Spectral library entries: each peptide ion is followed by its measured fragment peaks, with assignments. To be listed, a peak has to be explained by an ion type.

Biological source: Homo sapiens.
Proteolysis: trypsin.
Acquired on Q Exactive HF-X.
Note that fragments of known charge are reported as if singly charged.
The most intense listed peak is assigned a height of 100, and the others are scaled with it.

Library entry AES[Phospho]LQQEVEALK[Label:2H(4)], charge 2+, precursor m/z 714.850
201.088 28 b2
264.223 44 y2
270.109 55 b3-H3PO4
335.260 34 y3
368.086 13 b3
383.195 33 b4-H3PO4
464.304 38 y4
465.765 8 y8-H2O++
511.255 17 b5-H3PO4
563.372 21 y5
639.314 8 b6-H3PO4
692.416 44 y6
768.353 6 b7-H3PO4
802.460 15 y7-H2O
803.448 37 y7-NH3
820.474 100 y7
867.426 19 b8-H3PO4
930.520 18 y8-H2O
931.510 60 y8-NH3
948.533 85 y8
1061.618 25 y9
1067.510 11 b10-H3PO4
1130.637 94 y10-H3PO4
1131.623 12 y10-H3PO4 M+1
1228.612 7 y10
Confidence in the match: 0.99